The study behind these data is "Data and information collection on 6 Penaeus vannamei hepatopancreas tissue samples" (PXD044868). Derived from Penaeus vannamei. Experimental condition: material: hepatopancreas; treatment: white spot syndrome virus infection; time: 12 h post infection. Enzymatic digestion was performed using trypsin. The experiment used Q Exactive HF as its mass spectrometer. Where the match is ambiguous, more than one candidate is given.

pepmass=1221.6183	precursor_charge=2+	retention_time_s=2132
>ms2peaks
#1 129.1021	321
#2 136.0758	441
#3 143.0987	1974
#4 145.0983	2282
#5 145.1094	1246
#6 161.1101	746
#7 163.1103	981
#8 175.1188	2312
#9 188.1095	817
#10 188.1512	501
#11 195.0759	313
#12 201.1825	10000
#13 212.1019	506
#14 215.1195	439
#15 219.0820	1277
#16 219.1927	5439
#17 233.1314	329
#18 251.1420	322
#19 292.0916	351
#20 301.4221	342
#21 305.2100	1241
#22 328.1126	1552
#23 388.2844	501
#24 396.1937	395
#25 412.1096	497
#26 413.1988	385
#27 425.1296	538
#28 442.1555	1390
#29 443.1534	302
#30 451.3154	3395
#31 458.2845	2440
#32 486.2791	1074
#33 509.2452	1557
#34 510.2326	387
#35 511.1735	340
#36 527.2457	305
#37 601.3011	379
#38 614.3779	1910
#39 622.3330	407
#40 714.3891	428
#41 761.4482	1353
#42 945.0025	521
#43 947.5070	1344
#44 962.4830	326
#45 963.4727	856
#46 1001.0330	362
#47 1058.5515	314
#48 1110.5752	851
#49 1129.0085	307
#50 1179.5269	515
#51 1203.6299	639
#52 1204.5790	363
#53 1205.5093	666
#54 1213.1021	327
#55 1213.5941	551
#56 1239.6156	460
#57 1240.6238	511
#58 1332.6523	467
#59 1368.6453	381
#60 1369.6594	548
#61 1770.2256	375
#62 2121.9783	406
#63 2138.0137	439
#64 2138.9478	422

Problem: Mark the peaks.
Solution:
- 451.32: y(1) +K(+304.21)
- 614.38: y(2) +Y
- 761.45: y(3) +F
- 947.51: y(5) +GE
- 1110.58: y(6) +Y
- 1239.62: y(7) +E
- 1368.65: y(8) +E
- 1001.03: y(11)²⁺ +ISK(+304.21)
- 1058.55: y(12)²⁺ +D
- 212.10: b(2) +NP
- 442.16: b(4) +DD
- 1332.65: b(9)
- 195.08: b(2)-NH3
- 425.13: b(4)-NH3
- 1213.10: parent-NH3²⁺
- 328.11: internal PDD
- 136.08: Y immonium
- 305.21: tag ion
- 1213.59: parent-NH3²⁺+i
- 1240.62: y(7)+i
- 1369.66: y(8)+i

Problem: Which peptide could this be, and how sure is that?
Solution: NPDDISK(+304.21)EEYGEFYK(+304.21)
Reliability: confident
Could also be: none in contention